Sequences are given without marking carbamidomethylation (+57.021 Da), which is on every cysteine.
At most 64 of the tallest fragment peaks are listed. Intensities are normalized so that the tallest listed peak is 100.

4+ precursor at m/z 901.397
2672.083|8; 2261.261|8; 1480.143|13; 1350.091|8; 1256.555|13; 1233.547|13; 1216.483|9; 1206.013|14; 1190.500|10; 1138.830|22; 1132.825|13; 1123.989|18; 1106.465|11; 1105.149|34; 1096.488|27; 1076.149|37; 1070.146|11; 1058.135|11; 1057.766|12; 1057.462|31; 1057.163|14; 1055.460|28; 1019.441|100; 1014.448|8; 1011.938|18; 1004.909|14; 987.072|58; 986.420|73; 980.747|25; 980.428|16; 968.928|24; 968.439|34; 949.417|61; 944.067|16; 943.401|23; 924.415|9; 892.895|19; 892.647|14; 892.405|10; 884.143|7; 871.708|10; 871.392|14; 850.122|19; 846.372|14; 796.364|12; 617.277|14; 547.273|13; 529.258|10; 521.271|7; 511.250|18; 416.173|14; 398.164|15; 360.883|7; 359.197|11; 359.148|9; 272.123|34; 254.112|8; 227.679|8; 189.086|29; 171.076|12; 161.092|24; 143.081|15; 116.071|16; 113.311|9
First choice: STTSGLVEESTTYHSSPGSTQTMHFPESDTTSGR
Reliability: 0.90
PTMs: none | Calculated mass: 3601.5751 Da | Matched intensity: 54% | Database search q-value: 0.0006 | Protein match: Mucin-12 (MUC12, Q9UKN1) | Taxon: Homo sapiens
What each peak is: 521.271 y5 | 949.417 y9 | 1096.488 y10 | 1233.547 y11 | 617.277 y11^2+ | 968.439 y18^2+ | 1011.938 y19^2+ | 1055.460 y20^2+ | 1123.989 y21^2+ | 871.392 y24^3+ | 1350.091 y25^2+ | 943.401 y26^3+ | 986.420 y27^3+ | 1019.441 y28^3+ | 1076.149 y30^3+ | 1105.149 y31^3+ | 1138.830 y32^3+ | 189.086 b2 | 547.273 b6 | 171.076 b2-H2O | 272.123 b3-H2O | 416.173 b5-H2O | 529.258 b6-H2O | 161.092 a2

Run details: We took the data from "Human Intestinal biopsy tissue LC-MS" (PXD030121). Sample from Homo sapiens. Conditions of this sample: material: colon biopsy tissue; clinical group: severe ulcerative colitis; treatment: none (no infliximab history). Cleavage enzyme: trypsin. The peptide ions were fragmented by HCD; the mass spectrometer was Orbitrap Exploris 480.